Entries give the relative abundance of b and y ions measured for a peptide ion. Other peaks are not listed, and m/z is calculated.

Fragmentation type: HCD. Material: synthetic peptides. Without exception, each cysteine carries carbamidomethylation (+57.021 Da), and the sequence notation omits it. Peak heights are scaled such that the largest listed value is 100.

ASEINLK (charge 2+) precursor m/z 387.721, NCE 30
mz[147.113]=41 = y1+
mz[159.076]=45 = b2+
mz[260.197]=34 = y2+
mz[288.119]=3 = b3+
mz[352.203]=3 = y6++
mz[374.240]=57 = y3+
mz[487.324]=86 = y4+
mz[616.366]=92 = y5+
mz[703.398]=100 = y6+

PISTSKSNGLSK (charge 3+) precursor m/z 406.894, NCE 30
mz[147.113]=34 = y1+
mz[211.144]=20 = b2+
mz[234.145]=28 = y2+
mz[298.176]=8 = b3+
mz[367.214]=6 = y7++
mz[404.250]=8 = y4+
mz[410.730]=8 = y8++
mz[461.254]=22 = y9++
mz[504.770]=100 = y10++
mz[518.293]=11 = y5+
mz[561.312]=36 = y11++
mz[605.325]=41 = y6+
mz[733.420]=13 = y7+
mz[820.452]=24 = y8+
mz[921.500]=9 = y9+

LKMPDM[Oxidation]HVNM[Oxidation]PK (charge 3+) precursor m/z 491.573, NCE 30
mz[147.113]=5 = y1+
mz[242.186]=29 = b2+
mz[244.166]=21 = y2+
mz[371.189]=9 = y6++
mz[373.227]=17 = b3+
mz[391.201]=3 = y3+
mz[444.707]=18 = y7++
mz[502.220]=10 = y8++
mz[505.244]=23 = y4+
mz[550.747]=84 = y9++
mz[604.312]=24 = y5+
mz[616.267]=100 = y10++
mz[680.315]=18 = y11++
mz[741.371]=16 = y6+
mz[888.407]=3 = y7+
mz[1003.434]=2 = y8+
mz[1100.486]=5 = y9+

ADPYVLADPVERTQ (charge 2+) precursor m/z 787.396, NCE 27
mz[147.076]=5 = y1+
mz[187.071]=2 = b2+
mz[248.124]=3 = y2+
mz[284.124]=13 = b3+
mz[404.225]=8 = y3+
mz[422.712]=1 = y7++
mz[447.187]=26 = b4+
mz[514.772]=1 = y9++
mz[533.268]=6 = y4+
mz[546.256]=58 = b5+
mz[564.306]=1 = y10++
mz[632.336]=2 = y5+
mz[645.838]=1 = y11++
mz[659.340]=45 = b6+
mz[663.838]=1 = b12++
mz[694.364]=40 = y12++
mz[714.362]=1 = b13++
mz[729.389]=100 = y6+
mz[730.377]=33 = b7+
mz[844.416]=43 = y7+
mz[845.404]=14 = b8+
mz[915.453]=57 = y8+
mz[1028.537]=73 = y9+
mz[1041.525]=1 = b10+
mz[1127.605]=22 = y10+
mz[1170.568]=1 = b11+
mz[1290.669]=5 = y11+
mz[1326.669]=1 = b12+
mz[1387.722]=2 = y12+
mz[1427.717]=1 = b13+

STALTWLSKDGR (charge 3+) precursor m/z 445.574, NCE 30
mz[159.092]=27 = Imm-W
mz[175.119]=6 = y1+
mz[189.087]=36 = b2+
mz[232.140]=64 = y2+
mz[238.135]=2 = y4++
mz[281.651]=5 = y5++
mz[338.193]=11 = y6++
mz[347.167]=26 = y3+
mz[431.233]=41 = y7++
mz[475.262]=16 = y4+
mz[481.756]=75 = y8++
mz[538.298]=48 = y9++
mz[562.294]=100 = y5+
mz[573.817]=77 = y10++
mz[624.341]=13 = y11++
mz[675.378]=86 = y6+
mz[861.458]=39 = y7+
mz[962.505]=31 = y8+

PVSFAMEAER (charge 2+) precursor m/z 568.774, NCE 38
mz[175.119]=24 = y1+
mz[197.128]=23 = b2+
mz[284.160]=12 = b3+
mz[304.162]=2 = y2+
mz[375.199]=14 = y3+
mz[431.229]=1 = b4+
mz[504.241]=6 = y4+
mz[635.282]=14 = y5+
mz[706.319]=24 = y6+
mz[853.387]=17 = y7+
mz[940.419]=100 = y8+
mz[1039.488]=24 = y9+

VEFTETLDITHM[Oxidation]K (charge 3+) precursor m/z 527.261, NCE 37
mz[147.113]=9 = y1+
mz[229.118]=100 = b2+
mz[266.631]=2 = y4++
mz[294.148]=46 = y2+
mz[380.687]=3 = y6++
mz[431.207]=48 = y3+
mz[437.229]=3 = y7++
mz[477.234]=3 = b4+
mz[487.752]=12 = y8++
mz[532.255]=53 = y4+
mz[552.274]=2 = y9++
mz[602.798]=8 = y10++
mz[645.339]=34 = y5+
mz[676.332]=3 = y11++
mz[707.325]=2 = b6+
mz[760.366]=58 = y6+
mz[873.450]=30 = y7+
mz[974.498]=34 = y8+
mz[1103.540]=16 = y9+
mz[1204.588]=7 = y10+

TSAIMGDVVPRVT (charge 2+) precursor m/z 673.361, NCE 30
mz[120.066]=2 = y1+
mz[189.087]=10 = b2+
mz[219.134]=1 = y2+
mz[260.124]=61 = b3+
mz[373.208]=33 = b4+
mz[375.235]=3 = y3+
mz[472.288]=62 = y4+
mz[487.260]=2 = y9++
mz[504.249]=6 = b5+
mz[543.802]=2 = y10++
mz[561.270]=1 = b6+
mz[571.356]=25 = y5+
mz[613.832]=1 = b12++
mz[670.425]=33 = y6+
mz[676.297]=3 = b7+
mz[775.365]=3 = b8+
mz[785.452]=17 = y7+
mz[842.473]=100 = y8+
mz[874.434]=1 = b9+
mz[973.514]=100 = y9+
mz[1086.598]=17 = y10+
mz[1157.635]=9 = y11+

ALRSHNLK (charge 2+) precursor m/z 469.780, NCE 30
mz[147.113]=33 = y1+
mz[185.128]=1 = b2+
mz[260.197]=14 = y2+
mz[283.164]=8 = b5++
mz[340.185]=100 = b6++
mz[341.230]=5 = b3+
mz[374.240]=6 = y3+
mz[396.727]=19 = b7++
mz[428.262]=2 = b4+
mz[511.299]=1 = y4+
mz[565.320]=27 = b5+
mz[598.331]=2 = y5+
mz[679.363]=30 = b6+
mz[792.448]=19 = b7+

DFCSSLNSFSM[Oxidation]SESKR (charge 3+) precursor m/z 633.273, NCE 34
mz[175.119]=100 = y1+
mz[263.103]=33 = b2+
mz[303.214]=6 = y2+
mz[377.182]=2 = y6++
mz[390.246]=17 = y3+
mz[420.698]=7 = y7++
mz[423.133]=18 = b3+
mz[494.232]=8 = y8++
mz[519.289]=11 = y4+
mz[537.748]=15 = y9++
mz[594.769]=24 = y10++
mz[606.321]=31 = y5+
mz[651.311]=21 = y11++
mz[694.827]=18 = y12++
mz[738.343]=31 = y13++
mz[753.356]=8 = y6+
mz[818.359]=20 = y14++
mz[840.388]=31 = y7+
mz[987.456]=12 = y8+
mz[1074.488]=15 = y9+
mz[1188.531]=12 = y10+

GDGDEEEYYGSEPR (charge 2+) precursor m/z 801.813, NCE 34
mz[173.056]=29 = b2+
mz[175.119]=14 = y1+
mz[230.077]=9 = b3+
mz[272.172]=100 = y2+
mz[345.104]=21 = b4+
mz[474.147]=9 = b5+
mz[488.246]=10 = y4+
mz[545.268]=97 = y5+
mz[708.331]=92 = y6+
mz[871.394]=92 = y7+
mz[1000.437]=66 = y8+
mz[1129.480]=55 = y9+
mz[1258.522]=20 = y10+

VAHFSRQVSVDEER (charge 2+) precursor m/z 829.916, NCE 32
mz[175.119]=55 = y1+
mz[304.162]=94 = y2+
mz[308.172]=37 = b3+
mz[433.204]=100 = y3+
mz[734.332]=14 = y6+
mz[744.863]=12 = y12++
mz[925.500]=11 = b8+
mz[961.458]=10 = y8+
mz[1226.628]=85 = b11+
mz[1355.670]=33 = b12+
mz[1484.713]=15 = b13+